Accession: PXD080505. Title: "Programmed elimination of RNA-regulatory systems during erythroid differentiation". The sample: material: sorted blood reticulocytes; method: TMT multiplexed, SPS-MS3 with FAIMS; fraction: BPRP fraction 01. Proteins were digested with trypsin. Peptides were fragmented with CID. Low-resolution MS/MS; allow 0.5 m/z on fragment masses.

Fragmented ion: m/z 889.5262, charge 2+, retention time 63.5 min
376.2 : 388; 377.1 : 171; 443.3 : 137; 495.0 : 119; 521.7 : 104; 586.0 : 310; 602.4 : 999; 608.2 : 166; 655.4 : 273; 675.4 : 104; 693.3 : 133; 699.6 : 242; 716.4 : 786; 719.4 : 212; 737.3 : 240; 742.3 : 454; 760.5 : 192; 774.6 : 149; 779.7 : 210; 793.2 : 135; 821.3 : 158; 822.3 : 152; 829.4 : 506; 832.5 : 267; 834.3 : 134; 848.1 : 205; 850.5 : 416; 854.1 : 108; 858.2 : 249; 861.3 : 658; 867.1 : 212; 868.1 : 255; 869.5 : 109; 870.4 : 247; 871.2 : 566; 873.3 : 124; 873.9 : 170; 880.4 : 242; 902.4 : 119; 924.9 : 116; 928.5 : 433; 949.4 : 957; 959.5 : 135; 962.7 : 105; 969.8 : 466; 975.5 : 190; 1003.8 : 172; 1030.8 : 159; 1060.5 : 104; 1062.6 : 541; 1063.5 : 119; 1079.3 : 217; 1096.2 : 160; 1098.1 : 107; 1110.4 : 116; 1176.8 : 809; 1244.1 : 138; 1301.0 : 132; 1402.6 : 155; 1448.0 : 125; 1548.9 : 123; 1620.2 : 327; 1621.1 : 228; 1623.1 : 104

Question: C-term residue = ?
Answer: K, that is, lysine.

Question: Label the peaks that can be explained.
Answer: 376.2 y(1) +K(+229.16), 602.4 y(3) +PE, 716.4 y(4) +N, 829.4 y(5) +I, 928.5 y(6) +V, 737.3 b(5), 850.5 b(6) +I, 949.4 b(7) +V, 1062.6 b(8) +I, 1176.8 b(9) +N, 1402.6 b(11) +PE, 719.4 b(5)-H2O, 832.5 b(6)-H2O, 880.4 p-H2O++, 1063.5 b(8) isotope

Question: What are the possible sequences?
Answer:
#1 (+229.16)-TFGTTIVINPEK(+229.16), almost certain

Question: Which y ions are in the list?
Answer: y1, y3, y4, y5 and y6.

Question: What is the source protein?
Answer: Cullin-4A (Cul4a, Q3TCH7, Mus musculus), residues 346 to 357.